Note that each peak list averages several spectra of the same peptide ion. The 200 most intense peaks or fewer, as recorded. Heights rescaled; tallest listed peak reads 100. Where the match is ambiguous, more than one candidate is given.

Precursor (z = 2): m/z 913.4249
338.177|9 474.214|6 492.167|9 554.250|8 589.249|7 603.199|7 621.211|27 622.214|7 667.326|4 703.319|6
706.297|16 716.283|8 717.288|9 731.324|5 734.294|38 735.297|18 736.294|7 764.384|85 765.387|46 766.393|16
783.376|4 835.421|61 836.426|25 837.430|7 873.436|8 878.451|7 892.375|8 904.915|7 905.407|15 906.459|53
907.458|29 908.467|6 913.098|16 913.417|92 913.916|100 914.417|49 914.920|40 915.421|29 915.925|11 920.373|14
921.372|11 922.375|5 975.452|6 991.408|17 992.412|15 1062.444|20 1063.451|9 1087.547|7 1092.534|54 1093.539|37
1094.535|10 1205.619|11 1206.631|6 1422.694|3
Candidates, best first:
  MEGSSEIWAAPLSEYR - 99%
Share of listed intensity explained: 87%
Bonds covered: 9 of 15
Fragment matches:
| m/z | ion |
|---|---|
| 338.18 | y2 |
| 492.17 | b5 |
| 554.25 | y4 |
| 603.20 | b6-H2O |
| 621.21 | b6 |
| 622.21 | b6 iso1 |
| 706.30 | a7 |
| 716.28 | b7-H2O |
| 734.29 | b7 |
| 735.30 | b7 iso1 |
| 736.29 | b7 iso2 |
| 764.38 | y6 |
| 765.39 | y6 iso1 |
| 766.39 | y6 iso2 |
| 783.38 | y14++ |
| 835.42 | y7 |
| 836.43 | y7 iso1 |
| 837.43 | y7 iso2 |
| 892.38 | a8 |
| 906.46 | y8 |
| 907.46 | y8 iso1 |
| 908.47 | y8 iso2 |
| 913.42 | precursor++ |
| 913.92 | precursor++ iso1 |
| 914.42 | precursor++ iso2 |
| 914.92 | precursor++ iso3 |
| 920.37 | b8 |
| 921.37 | b8 iso1 |
| 922.38 | b8 iso2 |
| 991.41 | b9 |
| 992.41 | b9 iso1 |
| 1062.44 | b10 |
| 1063.45 | b10 iso1 |
| 1092.53 | y9 |
| 1093.54 | y9 iso1 |
| 1094.54 | y9 iso2 |
| 1205.62 | y10 |
| 1206.63 | y10 iso1 |

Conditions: In terms of species, the sample is from Zea mays. Tandem mass spectra were obtained by CID.